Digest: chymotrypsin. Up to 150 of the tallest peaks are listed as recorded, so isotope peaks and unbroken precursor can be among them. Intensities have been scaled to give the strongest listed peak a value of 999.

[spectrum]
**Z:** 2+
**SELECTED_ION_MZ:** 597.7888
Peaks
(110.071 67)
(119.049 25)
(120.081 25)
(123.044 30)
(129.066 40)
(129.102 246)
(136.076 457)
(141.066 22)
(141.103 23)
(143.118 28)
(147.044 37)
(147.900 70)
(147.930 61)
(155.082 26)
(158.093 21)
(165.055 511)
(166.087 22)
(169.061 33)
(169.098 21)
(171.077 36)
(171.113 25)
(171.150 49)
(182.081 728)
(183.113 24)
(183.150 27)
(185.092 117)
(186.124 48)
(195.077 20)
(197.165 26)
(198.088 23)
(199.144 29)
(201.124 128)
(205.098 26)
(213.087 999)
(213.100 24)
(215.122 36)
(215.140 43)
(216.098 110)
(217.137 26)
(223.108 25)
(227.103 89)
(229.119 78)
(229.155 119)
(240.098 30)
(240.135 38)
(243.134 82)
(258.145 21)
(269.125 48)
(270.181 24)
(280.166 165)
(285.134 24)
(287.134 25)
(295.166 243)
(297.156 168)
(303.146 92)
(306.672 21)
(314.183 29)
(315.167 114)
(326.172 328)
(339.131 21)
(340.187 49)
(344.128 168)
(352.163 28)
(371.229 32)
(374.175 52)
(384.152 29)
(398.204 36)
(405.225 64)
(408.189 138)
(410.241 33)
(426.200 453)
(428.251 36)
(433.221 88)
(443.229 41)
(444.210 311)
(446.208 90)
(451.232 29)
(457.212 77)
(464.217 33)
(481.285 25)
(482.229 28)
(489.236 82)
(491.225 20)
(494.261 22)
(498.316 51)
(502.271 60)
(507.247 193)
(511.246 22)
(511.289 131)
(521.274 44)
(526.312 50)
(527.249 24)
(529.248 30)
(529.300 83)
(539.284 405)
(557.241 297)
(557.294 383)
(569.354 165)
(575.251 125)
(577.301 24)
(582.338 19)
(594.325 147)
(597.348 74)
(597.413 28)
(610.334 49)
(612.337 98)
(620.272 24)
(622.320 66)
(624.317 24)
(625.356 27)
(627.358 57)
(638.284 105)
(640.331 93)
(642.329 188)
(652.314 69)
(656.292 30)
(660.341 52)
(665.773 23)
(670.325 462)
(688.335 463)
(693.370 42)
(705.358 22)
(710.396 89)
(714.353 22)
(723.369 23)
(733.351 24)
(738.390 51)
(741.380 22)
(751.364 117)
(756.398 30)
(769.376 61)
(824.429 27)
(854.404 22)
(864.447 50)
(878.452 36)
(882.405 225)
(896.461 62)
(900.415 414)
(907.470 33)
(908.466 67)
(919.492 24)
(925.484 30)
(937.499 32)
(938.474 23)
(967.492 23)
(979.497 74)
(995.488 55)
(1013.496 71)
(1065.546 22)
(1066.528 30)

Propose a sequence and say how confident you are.
EGKEIMPDLY
Estimated confidence: 99%

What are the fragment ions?
Imm-Y 136.076, b2-H2O 169.061, y1 182.081, PD-CO internal 185.092, GK internal 186.124, DL-CO internal 201.124, PD internal 213.087, EI-CO internal 215.140, DL internal 229.119, KE-H2O internal 240.135, EI internal 243.134, KE internal 258.145, y2 295.166, b3-H2O 297.156, b3 315.167, PDL internal 326.172, MPD internal 344.128, KEI internal 371.229, EIM internal 374.175, b4-H2O 426.200, GKEI internal 428.251, b4 444.210, IMPD internal 457.212, y4-H2O 489.236, KEIM internal 502.271, y4 507.247, a5 529.300, b5-H2O 539.284, b5 557.294, y5-H2O 620.272, y5 638.284, a6 660.341, b6-H2O 670.325, b6 688.335, y6 751.364, b8-H2O 882.405, b8 900.415, b9-H2O 995.488, b9 1013.496

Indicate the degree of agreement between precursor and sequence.
Compared with the calculated m/z (597.7892), the error amounts to -0.7 ppm.

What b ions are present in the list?
b3, b4, b5, b6, b8 and b9.

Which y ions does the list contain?
y1, y2, y4, y5 and y6.

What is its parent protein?
Small ribosomal subunit protein uS2 (rps-0, P46769), residues 198 to 207.